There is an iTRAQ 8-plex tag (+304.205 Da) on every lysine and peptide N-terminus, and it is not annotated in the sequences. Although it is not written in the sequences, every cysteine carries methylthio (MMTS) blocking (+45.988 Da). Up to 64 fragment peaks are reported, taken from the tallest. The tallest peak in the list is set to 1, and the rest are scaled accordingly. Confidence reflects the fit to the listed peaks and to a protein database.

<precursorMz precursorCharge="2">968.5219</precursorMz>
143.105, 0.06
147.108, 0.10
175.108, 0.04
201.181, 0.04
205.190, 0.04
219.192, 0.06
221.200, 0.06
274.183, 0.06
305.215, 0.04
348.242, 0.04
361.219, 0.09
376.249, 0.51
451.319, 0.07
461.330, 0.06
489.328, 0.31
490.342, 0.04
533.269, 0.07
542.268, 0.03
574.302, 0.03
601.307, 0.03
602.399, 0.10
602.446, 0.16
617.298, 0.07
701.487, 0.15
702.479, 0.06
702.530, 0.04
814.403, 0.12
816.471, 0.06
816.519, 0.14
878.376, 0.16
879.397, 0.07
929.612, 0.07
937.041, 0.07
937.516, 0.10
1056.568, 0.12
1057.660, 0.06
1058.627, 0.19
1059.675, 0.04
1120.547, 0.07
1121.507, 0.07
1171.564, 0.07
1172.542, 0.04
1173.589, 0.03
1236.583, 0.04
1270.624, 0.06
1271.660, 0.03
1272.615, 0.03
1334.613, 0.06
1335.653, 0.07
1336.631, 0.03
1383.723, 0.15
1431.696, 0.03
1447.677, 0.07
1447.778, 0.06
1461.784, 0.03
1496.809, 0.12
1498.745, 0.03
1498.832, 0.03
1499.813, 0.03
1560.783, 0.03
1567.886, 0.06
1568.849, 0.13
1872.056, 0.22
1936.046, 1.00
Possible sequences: {"AILVDLEPGTM[Oxidation]DSVR": "98%"}
Chemical formula: C76[13C]7H142N21[15N]O28S | Calculated mass: 1935.0290 Da | Mass error: +0.1 ppm | Bonds covered: 9 of 14 | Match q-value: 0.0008
Fragment assignments: [(376.249, "b1"), (489.328, "b2"), (1058.627, "b7"), (701.487, "b4"), (816.519, "b5"), (814.403, "y8-CH4SO"), (361.219, "y3"), (929.612, "b6"), (1120.547, "y10"), (1334.613, "y12"), (461.330, "a2"), (1270.624, "y12-CH4SO"), (274.183, "y2"), (305.215, "cleaved tag"), (1560.783, "y14")]

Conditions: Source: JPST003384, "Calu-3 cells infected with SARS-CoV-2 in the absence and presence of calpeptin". Organism: Homo sapiens. The sample: strain: Calu-3; material: cells. Cleavage enzyme: trypsin. Instrument: TripleTOF 5600.